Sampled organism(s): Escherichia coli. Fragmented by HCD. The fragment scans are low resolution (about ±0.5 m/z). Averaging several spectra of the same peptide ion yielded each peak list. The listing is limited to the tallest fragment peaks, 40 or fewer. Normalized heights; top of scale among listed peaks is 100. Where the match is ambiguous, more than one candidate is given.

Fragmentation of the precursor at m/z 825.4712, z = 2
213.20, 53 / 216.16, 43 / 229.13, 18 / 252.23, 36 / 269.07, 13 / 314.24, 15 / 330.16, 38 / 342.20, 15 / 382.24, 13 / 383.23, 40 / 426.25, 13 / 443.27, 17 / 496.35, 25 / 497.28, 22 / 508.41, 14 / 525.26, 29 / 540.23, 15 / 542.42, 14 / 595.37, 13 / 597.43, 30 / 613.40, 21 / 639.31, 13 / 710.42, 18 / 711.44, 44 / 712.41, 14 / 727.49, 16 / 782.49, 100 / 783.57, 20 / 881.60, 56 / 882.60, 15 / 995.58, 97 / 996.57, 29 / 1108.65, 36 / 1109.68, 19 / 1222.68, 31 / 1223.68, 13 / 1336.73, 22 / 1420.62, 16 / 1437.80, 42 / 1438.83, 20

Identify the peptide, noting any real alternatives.
1) IVTNNLNVANTL[Label:13C(6)]MVK [confident]

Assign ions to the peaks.
* 782.49 = y7
* 995.58 = y9
* 881.60 = y8
* 213.20 = b2
* 711.44 = y6
* 1437.80 = y13
* 1108.65 = y10
* 1222.68 = y11
* 597.43 = y5
* 996.57 = y9 isotope
* 525.26 = b5-NH3
* 496.35 = y4
* 1336.73 = y12
* 783.57 = y7 isotope
* 1438.83 = y13 isotope
* 1109.68 = y10 isotope
* 229.13 = y2-NH3
* 710.42 = y13-H2O++
* 882.60 = y8 isotope
* 314.24 = b3
* 712.41 = y6 isotope
* 542.42 = b5
* 1223.68 = y11 isotope